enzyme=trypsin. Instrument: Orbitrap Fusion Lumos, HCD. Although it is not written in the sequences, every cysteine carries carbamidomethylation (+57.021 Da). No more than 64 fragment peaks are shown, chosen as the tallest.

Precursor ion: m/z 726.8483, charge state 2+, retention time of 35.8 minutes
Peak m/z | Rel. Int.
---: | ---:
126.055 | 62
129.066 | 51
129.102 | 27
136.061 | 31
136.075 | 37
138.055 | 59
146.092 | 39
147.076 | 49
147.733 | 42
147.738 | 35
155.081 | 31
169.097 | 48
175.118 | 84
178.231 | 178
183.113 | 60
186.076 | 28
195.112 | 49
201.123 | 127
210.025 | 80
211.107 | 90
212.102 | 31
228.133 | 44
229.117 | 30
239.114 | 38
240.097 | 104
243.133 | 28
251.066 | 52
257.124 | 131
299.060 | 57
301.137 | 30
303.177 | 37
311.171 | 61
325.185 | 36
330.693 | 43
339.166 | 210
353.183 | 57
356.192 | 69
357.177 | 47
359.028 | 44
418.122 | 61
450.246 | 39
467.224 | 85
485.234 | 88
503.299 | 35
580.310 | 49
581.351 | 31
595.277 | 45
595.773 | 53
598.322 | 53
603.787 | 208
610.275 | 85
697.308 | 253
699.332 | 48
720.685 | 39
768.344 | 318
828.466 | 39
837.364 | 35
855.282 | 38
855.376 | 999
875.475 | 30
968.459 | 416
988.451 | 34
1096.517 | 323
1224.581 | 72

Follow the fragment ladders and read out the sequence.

The neutral mass of the precursor (m/z 726.8483, 2+) is 1451.682 Da.

y series (read from the C-terminus; start 19.018, water plus a proton):
y1 175.118: +156.100 = R
y2 303.177: +128.059 = Q
y3 450.246: +147.069 = F
y4 610.275: +160.029 = C(+57.02)
y5 697.308: +87.033 = S
y6 768.344: +71.036 = A
y7 855.376: +87.032 = S
y8 968.459: +113.083 = L/I
y9 1096.517: +128.058 = Q
y10 1224.581: +128.064 = Q
Last y ion to whole peptide (MH+): 228.11 = a gap that may be D + L/I, or E + V, or M + P (this step gives no order)

b ions in order from the N-terminus, measured from a proton (1.007):
b2 229.117: +228.110 = a gap that may be D + L/I, or E + V, or M + P (this step gives no order)
b3 357.177: +128.060 = Q
b4 485.234: +128.057 = Q
b5 598.322: +113.088 = L/I

So far the sequence reads [228.110 Da]QQLSASCFQR, with masses in place of the unread parts. Any L could be I.

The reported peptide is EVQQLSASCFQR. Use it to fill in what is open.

228.110 Da is EV, whose residues add up to 228.111.
Peptide mass: 1451.683 Da (calculated).

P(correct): 99%
Matched peaks:
175.12  y1+
303.18  y2+
450.25  y3+
610.28  y4+
697.31  y5+
768.34  y6+
855.38  y7+
968.46  y8+
1096.52  y9+
1224.58  y10+
229.12  b2+
357.18  b3+
485.23  b4+
598.32  b5+
837.36  y7-H2O+
603.79  y10-H2O++
211.11  b2-H2O+
339.17  b3-H2O+
467.22  b4-H2O+
580.31  b5-H2O+
201.12  a2+
228.13  VQ internal
257.12  QQ internal
356.19  VQQ internal